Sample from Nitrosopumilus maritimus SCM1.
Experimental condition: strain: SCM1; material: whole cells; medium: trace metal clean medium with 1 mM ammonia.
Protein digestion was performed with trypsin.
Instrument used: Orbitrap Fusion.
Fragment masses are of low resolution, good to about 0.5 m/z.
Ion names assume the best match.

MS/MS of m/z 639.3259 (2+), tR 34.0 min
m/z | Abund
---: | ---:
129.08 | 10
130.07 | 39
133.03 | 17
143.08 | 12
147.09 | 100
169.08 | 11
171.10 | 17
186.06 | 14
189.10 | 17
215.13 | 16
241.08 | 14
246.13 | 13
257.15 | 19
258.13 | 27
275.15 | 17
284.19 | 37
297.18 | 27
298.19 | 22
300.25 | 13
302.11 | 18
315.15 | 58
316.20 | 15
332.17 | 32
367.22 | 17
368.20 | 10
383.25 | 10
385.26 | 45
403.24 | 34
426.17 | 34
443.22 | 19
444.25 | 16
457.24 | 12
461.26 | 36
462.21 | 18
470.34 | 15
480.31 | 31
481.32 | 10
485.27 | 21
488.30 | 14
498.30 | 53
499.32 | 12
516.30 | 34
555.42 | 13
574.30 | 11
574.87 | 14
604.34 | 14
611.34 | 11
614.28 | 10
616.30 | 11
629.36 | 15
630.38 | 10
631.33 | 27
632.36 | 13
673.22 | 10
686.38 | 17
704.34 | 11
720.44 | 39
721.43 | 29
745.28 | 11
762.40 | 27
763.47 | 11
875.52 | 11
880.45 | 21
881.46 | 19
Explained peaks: 147.09 = y1; 275.15 = y2; 332.17 = y3; 461.26 = y4; 574.30 = y5; 631.33 = y6; 762.40 = y7; 875.52 = y8; 189.10 = b2; 302.11 = b3; 403.24 = b4; 516.30 = b5; 704.34 = b7; 129.08 = y1-H2O; 257.15 = y2-H2O; 258.13 = y2-NH3; 315.15 = y3-NH3; 443.22 = y4-H2O; 614.28 = y6-NH3; 171.10 = b2-H2O; 284.19 = b3-H2O; 385.26 = b4-H2O; 498.30 = b5-H2O; 629.36 = b6-H2O; 686.38 = b7-H2O; 488.30 = a5; 499.32 = b5-H2O+i; 632.36 = y6+i; 763.47 = y7+i
Suggested sequence: STLTLMGIEGQQ
Match probability: 99%
Mods: none
Share of listed intensity explained: 55%
Bond coverage: 10 of 11
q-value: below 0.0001